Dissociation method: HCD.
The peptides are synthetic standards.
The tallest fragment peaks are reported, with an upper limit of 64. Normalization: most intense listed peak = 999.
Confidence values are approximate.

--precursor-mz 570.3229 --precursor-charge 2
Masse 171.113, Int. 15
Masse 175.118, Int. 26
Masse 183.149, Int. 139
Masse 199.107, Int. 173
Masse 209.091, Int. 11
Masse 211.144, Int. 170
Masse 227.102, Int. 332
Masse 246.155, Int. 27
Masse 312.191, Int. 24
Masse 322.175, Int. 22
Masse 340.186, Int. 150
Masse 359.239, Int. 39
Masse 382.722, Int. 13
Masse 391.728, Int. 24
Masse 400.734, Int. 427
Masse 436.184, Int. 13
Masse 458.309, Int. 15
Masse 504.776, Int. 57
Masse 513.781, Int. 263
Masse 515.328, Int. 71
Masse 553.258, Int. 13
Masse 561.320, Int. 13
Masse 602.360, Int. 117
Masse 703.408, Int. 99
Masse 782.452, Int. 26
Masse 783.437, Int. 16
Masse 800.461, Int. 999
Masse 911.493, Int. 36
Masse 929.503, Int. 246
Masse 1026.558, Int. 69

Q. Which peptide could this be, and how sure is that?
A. LPEPTSGVIAR - 99%

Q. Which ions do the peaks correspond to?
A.
ion	m/z
y8	800.461
y8++	400.734
internal PE	227.102
y10++	513.781
y9	929.503
internal PT	199.107
b2	211.144
b3	340.186
a2	183.149
y6	602.360
y7	703.408
y5	515.328
y10	1026.558
y10-H2O++	504.776
y3	359.239
y9-H2O	911.493
y2	246.155
y1	175.118
y8-H2O	782.452
y8-H2O++	391.728
a3	312.191
b3-H2O	322.175
y8-NH3	783.437
internal PT-CO	171.113
y4	458.309
prec-H2O++	561.320
internal PE-H2O	209.091

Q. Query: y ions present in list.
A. y1, y2, y3, y4, y5, y6, y7, y8, y9 and y10.

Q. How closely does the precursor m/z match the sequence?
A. Calculated m/z: 570.3246; error: -3.0 ppm.

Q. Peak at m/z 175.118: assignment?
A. The signal at m/z 175.118 is annotated y1: the last residue (R), charge 1+.

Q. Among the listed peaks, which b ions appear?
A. b2 and b3.